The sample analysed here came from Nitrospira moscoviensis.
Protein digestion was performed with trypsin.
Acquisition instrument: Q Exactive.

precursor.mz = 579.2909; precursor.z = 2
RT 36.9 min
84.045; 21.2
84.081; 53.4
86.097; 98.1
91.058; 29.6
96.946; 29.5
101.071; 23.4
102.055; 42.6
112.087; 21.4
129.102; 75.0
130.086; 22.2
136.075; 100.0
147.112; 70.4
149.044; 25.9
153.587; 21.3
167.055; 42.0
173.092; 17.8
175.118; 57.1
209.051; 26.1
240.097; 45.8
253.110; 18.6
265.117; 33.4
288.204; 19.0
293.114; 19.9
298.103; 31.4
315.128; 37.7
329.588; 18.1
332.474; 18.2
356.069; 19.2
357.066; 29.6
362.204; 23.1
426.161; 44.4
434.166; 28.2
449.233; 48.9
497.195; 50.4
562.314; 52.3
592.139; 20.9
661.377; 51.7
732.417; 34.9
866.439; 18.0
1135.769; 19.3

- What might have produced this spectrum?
  [Gln->pyro-Glu]-QGEQAVLSSGAK, 0.99

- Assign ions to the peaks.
  a1+ at 84.045; K-NH3 immonium at 84.081; L/I immonium at 86.097; Q immonium at 101.071; E immonium at 102.055; y1-H2O+ at 129.102; y1-NH3+ at 130.086; y1+ at 147.112; b3+ at 298.103; int GEQ at 315.128; y4+ at 362.204; b4+ at 426.161; y5+ at 449.233; b5+ at 497.195; y6+ at 562.314; y7+ at 661.377; y8+ at 732.417